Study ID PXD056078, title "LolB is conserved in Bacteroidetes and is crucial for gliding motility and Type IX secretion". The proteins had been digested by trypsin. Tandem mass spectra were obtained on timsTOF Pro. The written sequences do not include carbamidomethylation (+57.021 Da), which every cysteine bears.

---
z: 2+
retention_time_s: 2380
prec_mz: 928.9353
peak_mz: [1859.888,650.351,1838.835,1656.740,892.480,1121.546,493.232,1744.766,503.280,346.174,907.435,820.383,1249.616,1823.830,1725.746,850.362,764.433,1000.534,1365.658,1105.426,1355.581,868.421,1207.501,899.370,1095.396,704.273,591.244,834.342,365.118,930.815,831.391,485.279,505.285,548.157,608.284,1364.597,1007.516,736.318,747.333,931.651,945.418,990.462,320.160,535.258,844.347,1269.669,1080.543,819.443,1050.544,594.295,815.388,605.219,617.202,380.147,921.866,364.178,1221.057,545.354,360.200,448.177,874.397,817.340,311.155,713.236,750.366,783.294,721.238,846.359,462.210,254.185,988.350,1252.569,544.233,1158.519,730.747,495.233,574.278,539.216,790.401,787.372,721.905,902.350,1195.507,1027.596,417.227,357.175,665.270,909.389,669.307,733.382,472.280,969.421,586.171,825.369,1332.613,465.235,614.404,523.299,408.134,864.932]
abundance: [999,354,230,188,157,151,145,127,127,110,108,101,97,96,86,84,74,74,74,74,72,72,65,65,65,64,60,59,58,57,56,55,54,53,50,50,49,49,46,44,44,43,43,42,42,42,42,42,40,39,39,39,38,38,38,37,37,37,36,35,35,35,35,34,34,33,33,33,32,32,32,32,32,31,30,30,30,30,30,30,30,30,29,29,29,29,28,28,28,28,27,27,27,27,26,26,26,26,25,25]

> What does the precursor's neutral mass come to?
1855.856 Da, which is the difference m/z − 1.00728 multiplied by 2.

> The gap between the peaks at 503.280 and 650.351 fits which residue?
Observed difference: 147.071. Matching residue: phenylalanine (F). Residue mass: 147.068.

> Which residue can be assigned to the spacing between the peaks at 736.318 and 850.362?
Observed difference: 114.044. Matching residue: asparagine (N). Residue mass: 114.043.

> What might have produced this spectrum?
LSYEDQNDELFQDIK (0.99)

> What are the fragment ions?
650.351 = y5; 1656.740 = y13; 892.480 = y7; 1121.546 = y9; 493.232 = b4; 503.280 = y4; 346.174 = b3-H2O; 1249.616 = y10; 1725.746 = y14-H2O; 850.362 = b7; 1207.501 = b10; 485.279 = y4-H2O; 1007.516 = y8; 736.318 = b6; 747.333 = y12^2; 990.462 = y8-NH3; 380.147 = internal SYE; 357.175 = internal QDI; 465.235 = a4

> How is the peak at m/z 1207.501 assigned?
The peak at m/z 1207.501 comes from b10, that is, the first 10 residues (LSYEDQNDEL), charge 1+.